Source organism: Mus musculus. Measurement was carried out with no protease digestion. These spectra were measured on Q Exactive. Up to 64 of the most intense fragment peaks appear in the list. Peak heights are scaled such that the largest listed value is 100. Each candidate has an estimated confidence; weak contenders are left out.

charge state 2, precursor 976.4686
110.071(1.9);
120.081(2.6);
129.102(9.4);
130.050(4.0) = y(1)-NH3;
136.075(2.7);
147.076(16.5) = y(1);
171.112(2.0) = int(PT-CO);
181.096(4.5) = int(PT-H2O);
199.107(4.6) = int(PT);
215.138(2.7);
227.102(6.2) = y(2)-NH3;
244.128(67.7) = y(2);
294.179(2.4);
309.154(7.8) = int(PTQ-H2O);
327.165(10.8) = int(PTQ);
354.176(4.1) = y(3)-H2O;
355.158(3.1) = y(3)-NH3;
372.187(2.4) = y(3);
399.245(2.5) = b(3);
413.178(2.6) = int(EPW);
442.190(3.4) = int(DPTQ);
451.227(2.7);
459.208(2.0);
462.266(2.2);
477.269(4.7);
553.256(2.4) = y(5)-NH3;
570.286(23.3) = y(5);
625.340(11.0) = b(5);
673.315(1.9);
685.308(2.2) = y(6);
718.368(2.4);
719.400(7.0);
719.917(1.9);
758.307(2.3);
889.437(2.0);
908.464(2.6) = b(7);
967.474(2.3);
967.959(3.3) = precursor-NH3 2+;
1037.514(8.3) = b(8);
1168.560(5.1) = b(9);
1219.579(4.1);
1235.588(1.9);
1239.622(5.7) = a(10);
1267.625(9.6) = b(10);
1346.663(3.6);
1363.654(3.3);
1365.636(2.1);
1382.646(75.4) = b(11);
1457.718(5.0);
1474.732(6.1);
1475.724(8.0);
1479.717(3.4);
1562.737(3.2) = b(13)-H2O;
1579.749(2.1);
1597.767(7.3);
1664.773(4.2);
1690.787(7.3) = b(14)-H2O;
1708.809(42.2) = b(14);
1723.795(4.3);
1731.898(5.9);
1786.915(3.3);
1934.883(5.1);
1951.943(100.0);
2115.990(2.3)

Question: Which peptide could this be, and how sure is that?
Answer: KRNPEPWEMVDPTQPQ
Confidence in the match: firm, 99%
Alternative assignments: -

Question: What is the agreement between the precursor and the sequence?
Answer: Error in ppm: -1.6 (calculated m/z 976.4702).